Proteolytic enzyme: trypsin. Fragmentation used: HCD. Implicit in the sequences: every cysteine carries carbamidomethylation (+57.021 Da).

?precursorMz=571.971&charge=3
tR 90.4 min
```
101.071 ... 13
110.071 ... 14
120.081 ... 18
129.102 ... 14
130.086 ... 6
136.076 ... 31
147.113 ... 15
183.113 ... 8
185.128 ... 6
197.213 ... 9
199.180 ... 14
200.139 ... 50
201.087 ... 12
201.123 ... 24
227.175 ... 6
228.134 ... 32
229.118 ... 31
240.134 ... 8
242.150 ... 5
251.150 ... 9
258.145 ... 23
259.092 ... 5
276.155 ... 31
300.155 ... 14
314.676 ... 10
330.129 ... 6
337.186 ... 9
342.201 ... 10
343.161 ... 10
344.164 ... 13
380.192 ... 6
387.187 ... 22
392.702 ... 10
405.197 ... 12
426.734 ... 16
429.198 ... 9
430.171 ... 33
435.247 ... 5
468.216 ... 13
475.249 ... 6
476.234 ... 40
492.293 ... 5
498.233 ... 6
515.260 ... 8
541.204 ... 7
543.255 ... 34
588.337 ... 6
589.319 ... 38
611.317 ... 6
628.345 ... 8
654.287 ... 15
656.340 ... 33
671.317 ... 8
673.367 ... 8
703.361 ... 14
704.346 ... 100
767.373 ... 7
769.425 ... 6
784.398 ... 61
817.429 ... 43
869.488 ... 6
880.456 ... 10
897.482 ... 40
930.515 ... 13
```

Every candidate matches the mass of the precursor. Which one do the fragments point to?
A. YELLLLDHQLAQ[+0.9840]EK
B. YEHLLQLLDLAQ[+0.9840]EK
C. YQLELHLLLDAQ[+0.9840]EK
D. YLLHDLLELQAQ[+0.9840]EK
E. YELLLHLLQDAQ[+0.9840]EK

B. Count the b and y ions that match: 6 for A, 14 for B, 10 for C, 5 for D and 6 for E.

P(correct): 0.99
Identified fragments: 704.346 y6, 784.398 b6, 817.429 y7, 476.234 y4, 897.482 b7, 589.319 y5, 543.255 b4, 656.340 b5, 430.171 b3, 276.155 y2, 136.076 immonium Y, 229.118 int. LD, 201.123 int. LD-CO, 258.145 y2-H2O, 387.187 y3-H2O, 147.113 y1, 300.155 int. DLA, 110.071 immonium H, 199.180 int. LL-CO, 129.102 y1-H2O, 930.515 y8, 344.164 y6-NH3++, 101.071 immonium Q, 405.197 y3, 201.087 int. AQ[+0.9840], 392.702 b6++, 342.201 int. LLD, 880.456 b7-NH3, 251.150 int. HL, 429.198 int. DLAQ[+0.9840], 515.260 a4, 628.345 a5, 767.373 b6-NH3, 227.175 int. LL, 130.086 y1-NH3, 330.129 int. AQ[+0.9840]E, 869.488 a7, 380.192 int. EHL, 185.128 int. LA, 259.092 int. Q[+0.9840]E, 492.293 int. HLLQ, 242.150 int. LQ